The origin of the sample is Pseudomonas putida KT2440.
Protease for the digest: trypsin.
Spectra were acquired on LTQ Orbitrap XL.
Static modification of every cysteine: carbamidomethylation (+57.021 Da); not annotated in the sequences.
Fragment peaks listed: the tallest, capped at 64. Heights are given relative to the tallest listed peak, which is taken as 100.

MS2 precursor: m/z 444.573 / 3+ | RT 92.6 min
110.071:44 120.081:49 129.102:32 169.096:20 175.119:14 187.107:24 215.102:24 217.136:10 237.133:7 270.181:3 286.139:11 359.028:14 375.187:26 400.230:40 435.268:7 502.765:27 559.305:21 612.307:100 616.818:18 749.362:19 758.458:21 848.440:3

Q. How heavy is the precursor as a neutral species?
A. The value is 1330.697 Da, the product of (m/z − 1.00728) and 3.

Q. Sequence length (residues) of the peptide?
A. Its length is 13 residues.

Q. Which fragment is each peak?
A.
- y(1) +R, 175.12
- y(4) +APG, 400.23
- y(6) +PD, 612.31
- y(7) +H, 749.36
- y(7)^2+, 375.19
- y(8) +V, 848.44
- y(10)^2+ +GV, 502.77
- y(11)^2+ +L, 559.31
- y(12)^2+ +D, 616.82
- b(2) +VD, 215.10
- a(2), 187.11
- internal AP, 169.10
- internal VH, 237.13
- internal LGV, 270.18
- internal DLG, 286.14
- Imm-H, 110.07

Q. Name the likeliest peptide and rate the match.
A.
#1 VDLGVVHPDAPGR: 99%

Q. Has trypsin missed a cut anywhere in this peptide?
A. No, none.

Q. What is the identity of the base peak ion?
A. Ion y(6) is the peak at m/z 612.307: the last 6 residues (PDAPGR), charge 1+.

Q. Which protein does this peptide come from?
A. DNA helicase-related protein (PP_3691, Q88GN0), residues 1885 to 1897.